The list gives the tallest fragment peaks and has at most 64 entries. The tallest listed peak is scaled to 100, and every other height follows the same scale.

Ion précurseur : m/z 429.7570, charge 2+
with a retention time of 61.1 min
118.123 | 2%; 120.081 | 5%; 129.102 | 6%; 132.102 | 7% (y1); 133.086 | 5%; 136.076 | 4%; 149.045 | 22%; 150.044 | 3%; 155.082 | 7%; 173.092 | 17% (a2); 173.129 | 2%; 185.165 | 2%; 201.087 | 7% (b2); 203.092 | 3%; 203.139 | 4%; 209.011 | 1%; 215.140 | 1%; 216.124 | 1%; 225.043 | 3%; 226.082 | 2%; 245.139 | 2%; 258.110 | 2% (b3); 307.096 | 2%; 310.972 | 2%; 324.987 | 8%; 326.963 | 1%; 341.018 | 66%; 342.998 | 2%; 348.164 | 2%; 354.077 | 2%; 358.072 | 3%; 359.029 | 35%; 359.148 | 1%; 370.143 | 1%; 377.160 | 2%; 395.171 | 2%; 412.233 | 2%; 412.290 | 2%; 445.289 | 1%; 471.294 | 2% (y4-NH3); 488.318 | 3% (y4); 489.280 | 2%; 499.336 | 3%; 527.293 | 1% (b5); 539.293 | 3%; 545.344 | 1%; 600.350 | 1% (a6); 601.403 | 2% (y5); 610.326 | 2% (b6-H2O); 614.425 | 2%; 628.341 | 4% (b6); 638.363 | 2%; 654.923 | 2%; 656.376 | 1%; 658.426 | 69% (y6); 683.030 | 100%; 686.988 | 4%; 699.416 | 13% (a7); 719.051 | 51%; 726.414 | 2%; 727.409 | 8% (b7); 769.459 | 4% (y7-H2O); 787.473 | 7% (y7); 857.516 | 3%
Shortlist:
- AEGLRTVL (confident, 99%)
Mods: none | Chemical formula: C37H67N11O12 | Precursor mass error: +2.8 ppm | Matched intensity: 28% | From protein: 2'-5'-oligoadenylate synthase 3 (OAS3, Q9Y6K5) | Protein's organism: Homo sapiens | Measured neutral mass: 857.499 Da | Order not fixed by the main ion series: none

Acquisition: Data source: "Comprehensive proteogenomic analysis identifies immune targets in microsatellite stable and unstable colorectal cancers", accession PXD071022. Taxon: Homo sapiens. Experimental condition: material: primary tumor tissue (colon); clinical group: colorectal adenocarcinoma; extract: HLA class I peptides (W6/32 immunoprecipitation). No protease digestion was performed before the peptides were measured. MS used: Orbitrap Ascend.